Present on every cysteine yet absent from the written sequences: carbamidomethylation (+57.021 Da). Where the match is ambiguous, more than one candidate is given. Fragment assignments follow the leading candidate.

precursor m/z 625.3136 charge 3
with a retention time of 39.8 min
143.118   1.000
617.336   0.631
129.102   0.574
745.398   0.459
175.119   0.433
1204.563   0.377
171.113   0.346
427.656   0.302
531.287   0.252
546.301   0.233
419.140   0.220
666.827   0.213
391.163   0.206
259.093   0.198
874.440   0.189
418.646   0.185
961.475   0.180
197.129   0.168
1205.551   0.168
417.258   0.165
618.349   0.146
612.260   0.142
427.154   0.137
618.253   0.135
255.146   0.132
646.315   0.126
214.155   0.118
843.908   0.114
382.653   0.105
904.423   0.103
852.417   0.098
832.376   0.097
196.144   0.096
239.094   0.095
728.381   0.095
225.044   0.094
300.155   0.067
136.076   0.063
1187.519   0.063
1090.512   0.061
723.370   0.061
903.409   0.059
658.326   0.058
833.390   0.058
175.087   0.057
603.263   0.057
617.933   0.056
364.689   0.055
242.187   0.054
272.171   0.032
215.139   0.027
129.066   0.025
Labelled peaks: 143.12 [a2]; 171.11 [b2]; 175.12 [y1]; 242.19 [LK internal]; 259.09 [EE internal]; 300.16 [b3]; 364.69 [y6-NH3^2]; 417.26 [y3]; 546.30 [y4]; 617.34 [y5]; 658.33 [y11-NH3^2]; 666.83 [y11^2]; 723.37 [y12^2]; 745.40 [y6]; 843.91 [y14-NH3^2]; 852.42 [y14^2]; 874.44 [y7]; 961.48 [y8]; 1090.51 [y9]; 1187.52 [y10-NH3]; 1204.56 [y10]
Plausible peptides:
1. GLEELKNESEQAENKR | high
Modifications: none | Formula: C76H128N24O31 | Theoretical neutral mass: 1872.9177 Da | Error: +0.7 ppm | Explained intensity: 55% | Bond coverage: 13 of 15 | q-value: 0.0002

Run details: Source organism: Arabidopsis thaliana. The sample was digested using trypsin. Spectra were acquired on Q Exactive.